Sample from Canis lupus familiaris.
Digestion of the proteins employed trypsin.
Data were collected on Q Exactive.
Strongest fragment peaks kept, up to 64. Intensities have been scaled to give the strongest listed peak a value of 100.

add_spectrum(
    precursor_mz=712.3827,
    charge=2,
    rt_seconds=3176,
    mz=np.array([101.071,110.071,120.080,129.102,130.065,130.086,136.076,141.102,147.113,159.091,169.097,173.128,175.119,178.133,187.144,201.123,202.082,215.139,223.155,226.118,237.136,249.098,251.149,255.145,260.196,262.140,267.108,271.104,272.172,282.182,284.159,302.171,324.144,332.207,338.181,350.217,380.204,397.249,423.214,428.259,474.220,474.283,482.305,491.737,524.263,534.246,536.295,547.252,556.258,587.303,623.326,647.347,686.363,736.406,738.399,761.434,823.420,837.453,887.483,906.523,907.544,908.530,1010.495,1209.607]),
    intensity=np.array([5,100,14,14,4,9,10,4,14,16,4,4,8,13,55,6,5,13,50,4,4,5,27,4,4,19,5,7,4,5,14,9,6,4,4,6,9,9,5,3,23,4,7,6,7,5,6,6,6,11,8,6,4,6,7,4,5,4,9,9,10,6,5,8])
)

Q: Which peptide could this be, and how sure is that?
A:
* TISIWHVLPDDK (0.99)

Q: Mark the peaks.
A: 110.071 H immonium, 129.102 y1-H2O, 130.086 y1-NH3, 147.113 y1, 159.091 W immonium, 173.128 IS-CO internal, 187.144 a2, 201.123 IS internal, 215.139 b2, 237.136 HV internal, 262.140 y2, 284.159 b3-H2O, 302.171 b3, 324.144 WH internal, 350.217 HVL internal, 397.249 b4-H2O, 423.214 WHV internal, 474.220 y4, 524.263 SIWH internal, 536.295 IWHV internal, 587.303 y5, 686.363 y6, 738.399 b6, 823.420 y7, 837.453 b7, 1209.607 y10

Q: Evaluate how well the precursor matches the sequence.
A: Since the calculated m/z is 712.3826, the error works out to +0.1 ppm.

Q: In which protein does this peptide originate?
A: mitogen-activated protein kinase kinase kinase (MAP3K5, A0A8C0M897), residues 577 to 588.